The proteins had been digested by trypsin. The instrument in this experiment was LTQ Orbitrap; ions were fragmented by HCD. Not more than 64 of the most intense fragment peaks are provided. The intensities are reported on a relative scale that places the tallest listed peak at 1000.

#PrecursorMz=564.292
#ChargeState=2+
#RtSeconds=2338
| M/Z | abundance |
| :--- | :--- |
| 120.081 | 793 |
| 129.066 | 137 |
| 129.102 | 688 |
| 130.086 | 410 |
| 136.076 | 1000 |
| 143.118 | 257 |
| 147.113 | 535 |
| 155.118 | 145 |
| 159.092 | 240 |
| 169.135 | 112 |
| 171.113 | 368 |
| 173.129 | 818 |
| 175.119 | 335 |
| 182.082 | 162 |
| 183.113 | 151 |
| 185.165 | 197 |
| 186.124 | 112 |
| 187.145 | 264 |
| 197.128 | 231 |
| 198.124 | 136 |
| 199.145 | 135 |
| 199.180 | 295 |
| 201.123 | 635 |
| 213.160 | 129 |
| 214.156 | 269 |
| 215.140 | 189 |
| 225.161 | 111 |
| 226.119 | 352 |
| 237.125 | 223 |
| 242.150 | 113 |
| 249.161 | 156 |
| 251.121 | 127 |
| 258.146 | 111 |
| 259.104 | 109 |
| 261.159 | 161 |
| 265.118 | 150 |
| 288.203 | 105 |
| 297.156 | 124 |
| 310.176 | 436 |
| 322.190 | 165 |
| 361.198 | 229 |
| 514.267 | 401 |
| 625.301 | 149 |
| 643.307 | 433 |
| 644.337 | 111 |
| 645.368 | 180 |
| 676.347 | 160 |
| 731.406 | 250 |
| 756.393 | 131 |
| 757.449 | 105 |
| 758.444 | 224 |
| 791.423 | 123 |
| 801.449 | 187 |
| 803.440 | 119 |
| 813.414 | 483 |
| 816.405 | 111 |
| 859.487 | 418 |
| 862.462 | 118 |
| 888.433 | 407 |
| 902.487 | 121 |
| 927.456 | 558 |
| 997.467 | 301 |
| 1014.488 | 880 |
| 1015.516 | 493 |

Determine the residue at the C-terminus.
That is lysine (K).

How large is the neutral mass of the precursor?
It is 1126.569 Da, since (m/z − 1.00728) × 2 gives that value.

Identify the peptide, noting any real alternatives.
LSNGLEGFYK (secure)

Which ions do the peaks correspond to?
m/z 147.113: y1 +K
m/z 310.176: y2 +Y
m/z 514.267: y4 +GF
m/z 643.307: y5 +E
m/z 756.393: y6 +L
m/z 813.414: y7 +G
m/z 927.456: y8 +N
m/z 1014.488: y9 +S
m/z 201.123: b2 +LS
m/z 129.102: y1-H2O
m/z 130.086: y1-NH3
m/z 625.301: y5-H2O
m/z 997.467: y9-NH3
m/z 183.113: b2-H2O
m/z 297.156: b3-H2O
m/z 173.129: a2
m/z 143.118: int. GL-CO
m/z 171.113: int. GL
m/z 259.104: int. SNG
m/z 120.081: immonium F
m/z 136.076: immonium Y